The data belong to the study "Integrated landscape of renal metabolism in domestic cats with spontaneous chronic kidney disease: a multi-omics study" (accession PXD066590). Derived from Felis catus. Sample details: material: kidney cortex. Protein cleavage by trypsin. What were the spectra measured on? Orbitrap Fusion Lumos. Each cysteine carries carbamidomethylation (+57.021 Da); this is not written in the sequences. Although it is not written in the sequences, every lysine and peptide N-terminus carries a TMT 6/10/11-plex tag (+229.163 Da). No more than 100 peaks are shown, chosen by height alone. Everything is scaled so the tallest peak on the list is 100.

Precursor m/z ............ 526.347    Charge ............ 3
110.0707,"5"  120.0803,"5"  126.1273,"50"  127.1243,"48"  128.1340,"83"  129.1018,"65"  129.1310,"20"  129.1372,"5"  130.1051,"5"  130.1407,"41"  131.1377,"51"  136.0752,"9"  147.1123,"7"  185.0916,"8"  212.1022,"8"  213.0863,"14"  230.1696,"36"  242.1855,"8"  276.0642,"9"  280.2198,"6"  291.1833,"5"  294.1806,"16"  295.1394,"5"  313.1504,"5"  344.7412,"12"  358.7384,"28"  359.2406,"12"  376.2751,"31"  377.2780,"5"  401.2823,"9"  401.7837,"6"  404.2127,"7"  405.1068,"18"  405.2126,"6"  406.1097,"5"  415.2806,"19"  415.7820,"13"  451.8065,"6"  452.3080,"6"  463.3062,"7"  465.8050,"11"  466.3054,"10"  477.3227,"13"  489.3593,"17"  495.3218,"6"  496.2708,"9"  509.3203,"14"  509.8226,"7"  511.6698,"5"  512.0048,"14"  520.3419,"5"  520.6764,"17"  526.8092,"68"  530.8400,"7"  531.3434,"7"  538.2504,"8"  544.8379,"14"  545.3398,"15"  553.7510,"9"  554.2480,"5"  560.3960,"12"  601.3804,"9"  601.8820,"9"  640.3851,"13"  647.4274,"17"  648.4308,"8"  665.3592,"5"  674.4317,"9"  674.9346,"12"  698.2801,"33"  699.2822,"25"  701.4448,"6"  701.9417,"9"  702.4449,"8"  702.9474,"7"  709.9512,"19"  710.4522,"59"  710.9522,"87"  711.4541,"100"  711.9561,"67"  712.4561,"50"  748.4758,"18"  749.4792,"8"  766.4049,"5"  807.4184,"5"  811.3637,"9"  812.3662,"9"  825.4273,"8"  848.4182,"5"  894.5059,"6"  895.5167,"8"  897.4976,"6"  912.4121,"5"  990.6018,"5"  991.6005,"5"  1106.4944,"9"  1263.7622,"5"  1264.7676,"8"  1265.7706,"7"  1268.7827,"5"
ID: KELTSALK
Assignment confidence: 99%
Theoretical neutral mass: 1576.0168 Da
Backbone bonds with an ion: 7 of 7
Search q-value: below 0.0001
Taxon: Felis catus
Neutral mass: 1576.019 Da
Order not fixed by the main ion series: none
Peak labels:
126.1273	reporter
127.1243	reporter
128.1340	reporter
129.1310	reporter
129.1372	reporter
130.1407	reporter
131.1377	reporter
230.1696	whole tag
358.7384	b2 2+
359.2406	b2 2+ 13C
376.2751	y1
377.2780	y1 13C
415.2806	b3 2+
415.7820	b3 2+ 13C
465.8050	b4 2+
466.3054	b4 2+ 13C
489.3593	y2
509.3203	b5 2+
509.8226	b5 2+ 13C
520.3419	p-H2O 3+
544.8379	b6 2+
545.3398	b6 2+ 13C
560.3960	y3
601.3804	b7 2+
601.8820	b7 2+ 13C
647.4274	y4
648.4308	y4 13C
748.4758	y5
749.4792	y5 13C
990.6018	y7
991.6005	y7 13C